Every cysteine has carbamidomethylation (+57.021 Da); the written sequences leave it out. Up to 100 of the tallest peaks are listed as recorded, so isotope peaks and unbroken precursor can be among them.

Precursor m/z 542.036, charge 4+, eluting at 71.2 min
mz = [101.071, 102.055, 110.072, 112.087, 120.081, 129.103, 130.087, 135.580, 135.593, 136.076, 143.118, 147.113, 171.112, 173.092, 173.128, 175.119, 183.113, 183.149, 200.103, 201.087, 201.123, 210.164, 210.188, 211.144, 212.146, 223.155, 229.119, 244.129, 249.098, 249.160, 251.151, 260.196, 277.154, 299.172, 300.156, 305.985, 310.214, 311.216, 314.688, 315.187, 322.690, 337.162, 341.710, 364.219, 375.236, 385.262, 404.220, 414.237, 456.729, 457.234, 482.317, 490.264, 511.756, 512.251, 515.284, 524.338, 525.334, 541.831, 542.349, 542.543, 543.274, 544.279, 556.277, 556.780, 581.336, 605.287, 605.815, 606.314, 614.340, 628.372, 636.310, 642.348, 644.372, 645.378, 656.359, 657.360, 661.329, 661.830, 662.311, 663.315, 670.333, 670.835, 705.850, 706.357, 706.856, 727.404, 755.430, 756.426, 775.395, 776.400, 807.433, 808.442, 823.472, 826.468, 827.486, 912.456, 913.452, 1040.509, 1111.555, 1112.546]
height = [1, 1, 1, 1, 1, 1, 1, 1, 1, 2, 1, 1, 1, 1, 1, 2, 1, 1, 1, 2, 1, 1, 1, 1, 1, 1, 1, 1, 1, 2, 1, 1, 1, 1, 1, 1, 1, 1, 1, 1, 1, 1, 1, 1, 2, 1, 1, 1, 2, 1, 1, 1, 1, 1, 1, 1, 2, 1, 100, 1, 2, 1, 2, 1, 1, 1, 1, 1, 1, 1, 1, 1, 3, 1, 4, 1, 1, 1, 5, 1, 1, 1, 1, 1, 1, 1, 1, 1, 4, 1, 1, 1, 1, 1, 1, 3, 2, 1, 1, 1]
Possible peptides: {"LGDKEIVAEVAQHIGDDTVR": "firm, 99%"}
Chemical formula: C92H153N27O33; Monoisotopic mass: 2164.1124 Da; Share of listed intensity explained: 29%; Bond coverage: 15 of 19; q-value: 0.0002; From protein: ATP synthase subunit beta (atpD, Q180W5)
Annotation: 101.071 immonium Q, 102.055 immonium E, 110.072 immonium H, 112.087 immonium R-NH3, 143.118 a2, 171.112 b2, 173.092 internal AE-CO, 173.128 internal TV-CO, 175.119 y1, 183.113 internal TV-H2O, 200.103 internal AQ, 201.087 internal AE, 201.123 internal TV, 223.155 internal HI-CO, 229.119 internal EV, 244.129 internal DK, 251.151 internal HI, 299.172 internal VAQ, 300.156 internal VAE, 337.162 internal AQH, 375.236 y3, 414.237 b4, 456.729 y8²⁺, 457.234 y8²⁺ M+1, 490.264 y4, 511.756 y9-H2O²⁺, 512.251 y9-NH3²⁺, 556.277 y10²⁺, 556.780 y10²⁺ M+1, 605.287 y5, 605.815 y11²⁺, 606.314 y11²⁺ M+1, 656.359 b6, 657.360 b6 M+1, 661.329 y12-H2O²⁺, 661.830 y12-NH3²⁺, 662.311 y6, 663.315 y6 M+1, 670.333 y12²⁺, 670.835 y12²⁺ M+1, 705.850 y13²⁺, 706.357 y13²⁺ M+1, 706.856 y13²⁺ M+2, 755.430 b7, 775.395 y7, 776.400 y7 M+1, 826.468 b8, 912.456 y8, 913.452 y8 M+1, 1040.509 y9, 1111.555 y10

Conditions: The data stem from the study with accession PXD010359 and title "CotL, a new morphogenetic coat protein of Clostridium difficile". The sample under study is from Clostridioides difficile 630. Experimental condition: strain: 630; material: spores; extract: total spore proteins, urea 8 M. Cleavage enzyme: trypsin. Spectra were acquired by HCD fragmentation; the instrument was Q Exactive HF.